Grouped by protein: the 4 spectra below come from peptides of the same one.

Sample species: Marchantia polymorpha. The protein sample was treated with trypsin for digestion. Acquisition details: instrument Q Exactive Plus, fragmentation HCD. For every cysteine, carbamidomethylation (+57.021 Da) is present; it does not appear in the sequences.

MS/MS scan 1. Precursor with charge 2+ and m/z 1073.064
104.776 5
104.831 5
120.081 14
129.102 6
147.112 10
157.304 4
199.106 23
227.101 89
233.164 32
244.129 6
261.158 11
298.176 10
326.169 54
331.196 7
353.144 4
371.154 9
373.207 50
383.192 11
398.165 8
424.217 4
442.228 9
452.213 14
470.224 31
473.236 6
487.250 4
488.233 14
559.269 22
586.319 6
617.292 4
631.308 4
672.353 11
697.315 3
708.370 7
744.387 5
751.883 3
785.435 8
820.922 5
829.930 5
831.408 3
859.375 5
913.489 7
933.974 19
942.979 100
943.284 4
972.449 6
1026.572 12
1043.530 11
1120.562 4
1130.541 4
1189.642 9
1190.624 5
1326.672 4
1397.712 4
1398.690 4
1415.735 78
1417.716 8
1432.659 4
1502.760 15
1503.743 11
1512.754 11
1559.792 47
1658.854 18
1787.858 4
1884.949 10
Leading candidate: FIPEVGSPEYLQLIADPEK, confident, 99%
Marked peaks: 147.112 (y1) | 373.207 (y3) | 488.233 (y4) | 559.269 (y5) | 672.353 (y6) | 785.435 (y7) | 913.489 (y8) | 1026.572 (y9) | 1189.642 (y10) | 1415.735 (y12) | 708.370 (y12++) | 1502.760 (y13) | 751.883 (y13++) | 1559.792 (y14) | 1658.854 (y15) | 829.930 (y15++) | 1884.949 (y17) | 942.979 (y17++) | 261.158 (b2) | 487.250 (b4) | 586.319 (b5) | 129.102 (y1-H2O) | 470.224 (y4-H2O) | 1397.712 (y12-H2O) | 820.922 (y15-H2O++) | 933.974 (y17-H2O++) | 233.164 (a2) | 199.106 (int. PE-CO) | 227.101 (int. PE) | 244.129 (int. VGS) | 326.169 (int. PEV) | 371.154 (int. GSPE) | 383.192 (int. PEVG) | 631.308 (int. PEYLQ) | 744.387 (int. PEYLQL) | 120.081 (F immonium)

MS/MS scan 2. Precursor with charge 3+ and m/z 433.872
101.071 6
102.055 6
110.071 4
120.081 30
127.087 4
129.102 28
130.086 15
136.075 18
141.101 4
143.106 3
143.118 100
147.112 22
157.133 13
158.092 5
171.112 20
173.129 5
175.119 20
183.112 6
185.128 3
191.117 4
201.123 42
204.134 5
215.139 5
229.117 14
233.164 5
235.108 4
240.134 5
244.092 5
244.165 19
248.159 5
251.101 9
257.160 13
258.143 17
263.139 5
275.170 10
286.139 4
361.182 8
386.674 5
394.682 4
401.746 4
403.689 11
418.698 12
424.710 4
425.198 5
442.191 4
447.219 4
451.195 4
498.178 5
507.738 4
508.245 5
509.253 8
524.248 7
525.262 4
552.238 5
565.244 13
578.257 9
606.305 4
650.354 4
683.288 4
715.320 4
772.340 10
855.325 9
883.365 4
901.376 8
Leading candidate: GIDLEGHMGDQK, confident, 99%
Marked peaks: 147.112 (y1) | 275.170 (y2) | 447.219 (y4) | 578.257 (y5) | 715.320 (y6) | 772.340 (y7) | 386.674 (y7++) | 901.376 (y8) | 451.195 (y8++) | 507.738 (y9++) | 565.244 (y10++) | 171.112 (b2) | 286.139 (b3) | 129.102 (y1-H2O) | 130.086 (y1-NH3) | 257.160 (y2-H2O) | 883.365 (y8-H2O) | 442.191 (y8-H2O++) | 143.118 (a2) | 258.143 (a3) | 101.071 (Q immonium) | 102.055 (E immonium) | 110.071 (H immonium)

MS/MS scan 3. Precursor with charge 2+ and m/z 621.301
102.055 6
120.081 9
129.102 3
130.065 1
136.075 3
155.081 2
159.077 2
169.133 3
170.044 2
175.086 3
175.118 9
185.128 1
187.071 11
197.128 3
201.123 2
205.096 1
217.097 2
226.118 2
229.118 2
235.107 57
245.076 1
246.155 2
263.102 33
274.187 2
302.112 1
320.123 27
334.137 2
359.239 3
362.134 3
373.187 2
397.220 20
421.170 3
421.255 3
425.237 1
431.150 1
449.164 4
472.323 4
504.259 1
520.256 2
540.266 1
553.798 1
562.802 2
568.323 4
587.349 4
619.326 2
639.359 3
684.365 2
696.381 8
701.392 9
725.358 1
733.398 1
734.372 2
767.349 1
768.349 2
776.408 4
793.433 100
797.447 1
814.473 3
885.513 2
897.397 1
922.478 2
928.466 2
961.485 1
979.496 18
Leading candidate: DFGEPGAFFVR, confident, 99%
Marked peaks: 175.118 (y1) | 274.187 (y2) | 421.255 (y3) | 568.323 (y4) | 639.359 (y5) | 696.381 (y6) | 793.433 (y7) | 397.220 (y7++) | 922.478 (y8) | 979.496 (y9) | 263.102 (b2) | 320.123 (b3) | 449.164 (b4) | 776.408 (y7-NH3) | 961.485 (y9-H2O) | 302.112 (b3-H2O) | 431.150 (b4-H2O) | 235.107 (a2) | 421.170 (a4) | 155.081 (int. PG) | 159.077 (int. GE-CO) | 187.071 (int. GE) | 205.096 (int. FG) | 226.118 (int. PGA) | 334.137 (int. FGE) | 373.187 (int. PGAF) | 520.256 (int. PGAFF) | 619.326 (int. PGAFFV) | 102.055 (E immonium) | 120.081 (F immonium)

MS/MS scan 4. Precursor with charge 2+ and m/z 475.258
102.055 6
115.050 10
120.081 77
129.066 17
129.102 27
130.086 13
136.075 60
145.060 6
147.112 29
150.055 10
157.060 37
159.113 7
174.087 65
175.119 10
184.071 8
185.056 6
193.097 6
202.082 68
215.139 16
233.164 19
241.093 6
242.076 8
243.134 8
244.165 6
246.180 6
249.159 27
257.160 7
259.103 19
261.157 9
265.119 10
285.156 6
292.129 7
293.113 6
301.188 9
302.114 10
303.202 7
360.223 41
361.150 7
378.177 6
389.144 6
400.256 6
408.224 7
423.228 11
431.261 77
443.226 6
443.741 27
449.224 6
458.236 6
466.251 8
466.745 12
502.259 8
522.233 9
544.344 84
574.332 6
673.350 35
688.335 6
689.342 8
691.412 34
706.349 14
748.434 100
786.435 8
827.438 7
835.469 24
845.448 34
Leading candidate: NSGFLAGGVK, confident, 99%
Marked peaks: 147.112 (y1) | 246.180 (y2) | 303.202 (y3) | 360.223 (y4) | 431.261 (y5) | 544.344 (y6) | 691.412 (y7) | 748.434 (y8) | 835.469 (y9) | 202.082 (b2) | 259.103 (b3) | 129.102 (y1-H2O) | 130.086 (y1-NH3) | 184.071 (b2-H2O) | 185.056 (b2-NH3) | 241.093 (b3-H2O) | 242.076 (b3-NH3) | 389.144 (b4-NH3) | 174.087 (a2) | 466.251 (precursor-H2O++) | 466.745 (precursor-NH3++) | 115.050 (int. GG) | 129.066 (int. AG) | 145.060 (int. SG) | 285.156 (int. AGGV) | 292.129 (int. SGF) | 120.081 (F immonium)

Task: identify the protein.
Lipoxygenase (AXG93_4776s1460, A0A176VTP0).

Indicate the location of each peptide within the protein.
DFGEPGAFFVR (204-214), NSGFLAGGVK (363-372), GIDLEGHMGDQK (406-417), FIPEVGSPEYLQLIADPEK (844-862).

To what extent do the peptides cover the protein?
Residue count: 52 covered of 968 total (5%).